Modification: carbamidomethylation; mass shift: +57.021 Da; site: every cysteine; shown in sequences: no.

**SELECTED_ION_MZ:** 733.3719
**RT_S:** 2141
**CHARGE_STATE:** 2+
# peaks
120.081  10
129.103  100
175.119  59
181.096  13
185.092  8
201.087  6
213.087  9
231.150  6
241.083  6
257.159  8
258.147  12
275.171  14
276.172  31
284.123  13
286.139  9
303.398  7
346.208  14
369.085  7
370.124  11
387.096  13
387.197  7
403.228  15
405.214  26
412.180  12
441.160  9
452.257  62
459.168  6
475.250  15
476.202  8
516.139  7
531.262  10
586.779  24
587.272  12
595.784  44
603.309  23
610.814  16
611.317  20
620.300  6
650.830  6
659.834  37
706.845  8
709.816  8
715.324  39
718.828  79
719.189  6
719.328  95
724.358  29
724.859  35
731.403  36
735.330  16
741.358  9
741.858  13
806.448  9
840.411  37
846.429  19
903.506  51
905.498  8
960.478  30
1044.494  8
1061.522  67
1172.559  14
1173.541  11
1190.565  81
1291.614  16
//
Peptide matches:
1. FKETNDKAELDR, 99%
Formula: C62H100N18O23
Theoretical neutral mass: 1464.7209 Da
Mass error: +5.7 ppm
Explained intensity: 48%
Cleavages seen: 9 of 11
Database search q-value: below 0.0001
Source protein: Protein Red (IK, Q13123)
Protein positions: 519-530
Taxon: Homo sapiens
Observed mass: 1464.729 Da
Ions assigned: F immonium 120.081, y(1) 175.119, internal AE 201.087, internal KE 258.147, b(2) 276.172, b(3)-H2O 387.197, y(3) 403.228, b(3) 405.214, y(9)²⁺ 531.262, y(10)-H2O²⁺ 586.779, y(10)-NH3²⁺ 587.272, y(10)²⁺ 595.784, y(5) 603.309, b(5) 620.300, y(11)-H2O²⁺ 650.830, y(11)²⁺ 659.834, p-H2O²⁺ 724.358, p-NH3²⁺ 724.859, y(6) 731.403, b(6) 735.330, y(7) 846.429, y(8) 960.478, y(9)-NH3 1044.494, y(9) 1061.522, y(10)-H2O 1172.559, y(10)-NH3 1173.541, y(10) 1190.565, b(11) 1291.614

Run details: The biological material was derived from Homo sapiens. Protease: trypsin. Instrument used: Q Exactive HF. Fragmentation used: HCD.